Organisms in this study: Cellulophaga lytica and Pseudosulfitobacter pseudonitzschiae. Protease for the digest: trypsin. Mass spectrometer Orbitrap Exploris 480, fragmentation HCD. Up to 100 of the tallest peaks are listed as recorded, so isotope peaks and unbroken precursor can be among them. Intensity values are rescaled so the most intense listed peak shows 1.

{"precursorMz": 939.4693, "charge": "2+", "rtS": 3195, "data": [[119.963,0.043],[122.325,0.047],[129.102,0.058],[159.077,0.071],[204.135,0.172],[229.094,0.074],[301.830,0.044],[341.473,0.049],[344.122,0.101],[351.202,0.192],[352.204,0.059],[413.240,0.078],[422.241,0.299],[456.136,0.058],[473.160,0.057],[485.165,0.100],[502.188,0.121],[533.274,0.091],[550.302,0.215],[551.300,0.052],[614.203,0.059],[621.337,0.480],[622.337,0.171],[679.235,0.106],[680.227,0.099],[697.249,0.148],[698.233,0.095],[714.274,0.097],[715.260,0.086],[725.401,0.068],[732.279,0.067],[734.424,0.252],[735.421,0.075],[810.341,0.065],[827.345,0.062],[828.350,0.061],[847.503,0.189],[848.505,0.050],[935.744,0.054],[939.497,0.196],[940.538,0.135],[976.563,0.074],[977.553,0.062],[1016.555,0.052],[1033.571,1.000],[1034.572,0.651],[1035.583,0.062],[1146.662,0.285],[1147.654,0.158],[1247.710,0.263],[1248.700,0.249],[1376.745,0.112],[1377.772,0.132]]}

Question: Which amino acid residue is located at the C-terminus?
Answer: K, that is, lysine.

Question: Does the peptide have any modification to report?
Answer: No.

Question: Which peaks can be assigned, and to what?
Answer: 204.135 is y2+; 351.202 is y3+; 422.241 is y4+; 550.302 is y5+; 621.337 is y6+; 734.424 is y7+; 847.503 is y8+; 976.563 is y9+; 1033.571 is y10+; 1146.662 is y11+; 1247.710 is y12+; 1376.745 is y13+; 159.077 is b2+; 502.188 is b5+; 732.279 is b7+; 129.102 is y1-H2O+; 533.274 is y5-NH3+; 1016.555 is y10-NH3+; 485.165 is b5-NH3+; 614.203 is b6-NH3+; 714.274 is b7-H2O+; 715.260 is b7-NH3+; 827.345 is b8-H2O+; 229.094 is int NN; 344.122 is int NND; 413.240 is int IGEL; 352.204 is y3+ iso1; 622.337 is y6+ iso1; 735.421 is y7+ iso1; 828.350 is b8-H2O+ iso1; 848.505 is y8+ iso1; 1034.572 is y10+ iso1; 1035.583 is y10+ iso2

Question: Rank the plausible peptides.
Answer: SANNDETIGELIAQAFGK
How sure: 99%